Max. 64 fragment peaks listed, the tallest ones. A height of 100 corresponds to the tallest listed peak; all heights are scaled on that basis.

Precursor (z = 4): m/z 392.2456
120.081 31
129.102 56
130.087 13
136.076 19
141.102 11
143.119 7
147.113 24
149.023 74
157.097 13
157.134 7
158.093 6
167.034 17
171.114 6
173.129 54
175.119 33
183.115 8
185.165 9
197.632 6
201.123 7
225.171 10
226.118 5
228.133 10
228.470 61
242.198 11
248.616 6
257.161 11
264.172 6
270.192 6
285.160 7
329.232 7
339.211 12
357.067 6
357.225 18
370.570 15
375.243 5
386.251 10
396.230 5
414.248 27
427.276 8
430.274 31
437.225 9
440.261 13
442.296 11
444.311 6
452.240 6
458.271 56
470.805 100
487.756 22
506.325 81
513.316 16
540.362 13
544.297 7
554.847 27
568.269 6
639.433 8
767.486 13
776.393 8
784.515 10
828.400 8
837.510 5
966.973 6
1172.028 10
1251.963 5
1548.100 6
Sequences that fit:
1) RLSTPAGVQVILRR, probability 0.99
Mods: none
Error: +0.5 ppm
Share of listed intensity explained: 43%
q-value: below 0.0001
Taxon: Homo sapiens
Observed mass: 1564.953 Da
Annotated peaks:
y1 175.119
y3 444.311
y6 784.515
y7++ 442.296
y8++ 470.805
y9++ 506.325
y10++ 554.847
b2 270.192
b3 357.225
b4 458.271
y1-NH3 158.093
y3-NH3 427.276
y4-NH3 540.362
y5-NH3 639.433
y6-NH3 767.486
b3-H2O 339.211
b4-H2O 440.261
a2 242.198
a3 329.232
a4 430.274
internal PAG 226.118
internal AGV 228.133

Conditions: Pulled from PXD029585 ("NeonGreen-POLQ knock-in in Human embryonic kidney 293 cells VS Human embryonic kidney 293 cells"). Source organism: Homo sapiens. The digestion used trypsin. The instrument in this experiment was Orbitrap Exploris 480; ions were fragmented by HCD.